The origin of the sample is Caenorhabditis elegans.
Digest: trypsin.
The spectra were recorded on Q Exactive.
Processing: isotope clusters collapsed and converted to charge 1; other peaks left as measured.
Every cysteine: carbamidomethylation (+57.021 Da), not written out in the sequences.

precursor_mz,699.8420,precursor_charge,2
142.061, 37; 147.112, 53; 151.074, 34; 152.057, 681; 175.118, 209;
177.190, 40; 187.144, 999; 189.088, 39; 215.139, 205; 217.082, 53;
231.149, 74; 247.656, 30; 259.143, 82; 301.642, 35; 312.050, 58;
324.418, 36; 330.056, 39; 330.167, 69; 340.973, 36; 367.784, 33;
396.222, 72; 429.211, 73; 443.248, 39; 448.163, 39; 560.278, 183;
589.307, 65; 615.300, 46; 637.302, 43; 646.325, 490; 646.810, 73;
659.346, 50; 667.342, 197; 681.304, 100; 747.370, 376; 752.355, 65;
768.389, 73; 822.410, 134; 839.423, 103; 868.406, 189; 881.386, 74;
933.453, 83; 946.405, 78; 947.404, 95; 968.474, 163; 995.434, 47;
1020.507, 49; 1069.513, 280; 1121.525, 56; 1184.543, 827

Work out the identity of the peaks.
- y1, 175.118
- y5, 667.342
- y6, 768.389
- y7, 839.423
- y8, 968.474
- y9, 1069.513
- y10, 1184.543
- b2, 215.139
- b3, 330.167
- y7-NH3, 822.410
- a2, 187.144
- int. DT-CO, 189.088
- int. DT, 217.082

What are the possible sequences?
TLDTEATYEISR
Probability correct: 99%
Next best: n/a

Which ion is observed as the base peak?
The annotation at m/z 187.144 is a2, which stands for the first 2 residues (TL), charge 1+, minus CO.

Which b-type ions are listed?
b2 and b3.

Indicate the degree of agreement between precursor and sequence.
m/z (calc) = 699.8410; error = +1.4 ppm.